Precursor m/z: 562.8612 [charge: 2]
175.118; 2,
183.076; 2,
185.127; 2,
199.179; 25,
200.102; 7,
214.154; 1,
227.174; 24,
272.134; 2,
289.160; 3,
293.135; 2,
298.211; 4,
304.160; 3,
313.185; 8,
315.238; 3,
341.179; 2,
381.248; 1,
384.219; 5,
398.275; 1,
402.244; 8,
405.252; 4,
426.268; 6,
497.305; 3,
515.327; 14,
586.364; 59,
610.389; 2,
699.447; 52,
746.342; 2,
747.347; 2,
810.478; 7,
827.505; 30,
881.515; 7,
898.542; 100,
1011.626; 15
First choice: ILAQIALLNR
Certainty: 0.99
Modified residues: none; Calculated monoisotopic mass: 1123.7077 Da; Precursor mass error: +0.1 ppm; Cleavages seen: 9 of 9; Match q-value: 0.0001; Taxon: Arabidopsis thaliana; Precursor neutral mass: 1123.708 Da; Residues whose order the peaks leave open: none
Ions assigned: 175.118 (y1), 185.127 (internal-LA), 199.179 (a2), 200.102 (internal-AQ), 227.174 (b2), 272.134 (y2-NH3), 289.160 (y2), 298.211 (b3), 313.185 (internal-LAQ), 384.219 (internal-AQIA), 398.275 (a4), 402.244 (y3), 426.268 (b4), 515.327 (y4), 586.364 (y5), 610.389 (b6), 699.447 (y6), 810.478 (y7-NH3), 827.505 (y7), 881.515 (y8-NH3), 898.542 (y8), 1011.626 (y9)

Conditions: Biological source: Arabidopsis thaliana. Conditions of this sample: strain: Col-0; extract: anti-YFP co-immunoprecipitate. Cleavage enzyme: trypsin. Run on Q Exactive. Fragment m/z values are singly charged equivalents where a charge could be assigned, and as recorded otherwise.